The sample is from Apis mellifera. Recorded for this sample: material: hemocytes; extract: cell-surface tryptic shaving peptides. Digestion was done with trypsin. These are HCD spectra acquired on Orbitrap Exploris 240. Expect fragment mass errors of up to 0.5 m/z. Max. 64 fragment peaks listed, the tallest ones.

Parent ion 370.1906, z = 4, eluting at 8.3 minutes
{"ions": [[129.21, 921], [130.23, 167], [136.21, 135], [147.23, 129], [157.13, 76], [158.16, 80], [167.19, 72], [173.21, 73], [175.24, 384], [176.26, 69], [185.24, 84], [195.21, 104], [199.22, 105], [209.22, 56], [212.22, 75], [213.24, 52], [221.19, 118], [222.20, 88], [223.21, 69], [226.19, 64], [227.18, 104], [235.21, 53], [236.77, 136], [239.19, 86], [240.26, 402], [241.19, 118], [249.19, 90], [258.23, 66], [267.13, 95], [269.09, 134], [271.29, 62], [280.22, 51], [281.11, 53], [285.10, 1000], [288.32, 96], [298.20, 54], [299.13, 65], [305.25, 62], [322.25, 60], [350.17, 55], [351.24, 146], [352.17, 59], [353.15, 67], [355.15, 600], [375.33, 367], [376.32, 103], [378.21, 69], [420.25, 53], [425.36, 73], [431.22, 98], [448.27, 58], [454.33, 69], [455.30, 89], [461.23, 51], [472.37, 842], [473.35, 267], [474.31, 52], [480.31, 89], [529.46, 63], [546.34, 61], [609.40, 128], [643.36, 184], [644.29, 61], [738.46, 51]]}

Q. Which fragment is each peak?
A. 175.24: y1; 288.32: y2; 375.33: y3; 472.37: y4; 236.77: y4 2+; 609.40: y5; 305.25: y5 2+; 738.46: y6; 258.23: b2; 158.16: y1-NH3; 271.29: y2-NH3; 454.33: y4-H2O; 240.26: b2-H2O; 643.36: b11-H2O 2+; 455.30: y4-NH3 or a4; 376.32: y3 13C; 473.35: y4 13C

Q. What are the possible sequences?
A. {"EQKPEQEHPSLR": 0.99}

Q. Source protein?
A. Zinc finger protein-like 1 homolog (411081, A0A7M7R6X3), residues 142 to 153.

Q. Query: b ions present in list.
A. b2.

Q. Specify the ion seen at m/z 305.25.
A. Peak at m/z 305.25, assigned y5 2+: the last 5 residues (HPSLR), charge 2+.